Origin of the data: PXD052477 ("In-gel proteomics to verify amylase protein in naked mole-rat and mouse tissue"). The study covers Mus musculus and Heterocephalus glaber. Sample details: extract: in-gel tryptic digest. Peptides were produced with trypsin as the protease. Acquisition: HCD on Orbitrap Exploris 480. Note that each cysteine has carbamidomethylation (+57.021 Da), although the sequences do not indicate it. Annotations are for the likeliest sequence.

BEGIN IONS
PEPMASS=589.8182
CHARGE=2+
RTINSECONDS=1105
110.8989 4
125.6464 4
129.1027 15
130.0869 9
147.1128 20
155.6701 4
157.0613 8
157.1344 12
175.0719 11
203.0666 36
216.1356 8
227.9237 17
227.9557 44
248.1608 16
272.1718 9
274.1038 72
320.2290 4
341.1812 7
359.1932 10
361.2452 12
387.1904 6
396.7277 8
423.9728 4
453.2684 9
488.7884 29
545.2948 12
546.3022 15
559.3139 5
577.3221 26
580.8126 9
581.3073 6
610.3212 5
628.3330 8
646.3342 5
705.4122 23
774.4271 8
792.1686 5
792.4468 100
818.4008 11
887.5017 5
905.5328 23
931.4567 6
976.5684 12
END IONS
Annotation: 129.10 y1-H2O+, 130.09 y1-NH3+, 147.11 y1+, 175.07 a2+, 203.07 b2+, 216.14 internal SK, 248.16 y2+, 274.10 b3+, 359.19 a4+, 361.25 y3+, 387.19 b4+, 396.73 y7++, 453.27 y8++, 488.79 y9++, 546.30 y10++, 559.31 y5-H2O+, 577.32 y5+, 580.81 precursor-H2O++, 581.31 precursor-NH3++, 705.41 y6+, 792.45 y7+, 905.53 y8+, 976.57 y9+
Proposed sequence: SDAISKSELTK (confidence 99%)
Elemental formula: C49H87N13O20; Calculated monoisotopic mass: 1177.6190 Da; Mass error: +2.4 ppm; Intensity explained: 73%; Bond coverage: 9 of 10; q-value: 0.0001; Observed mass: 1177.622 Da; Order not shown by the fragments: S7-E8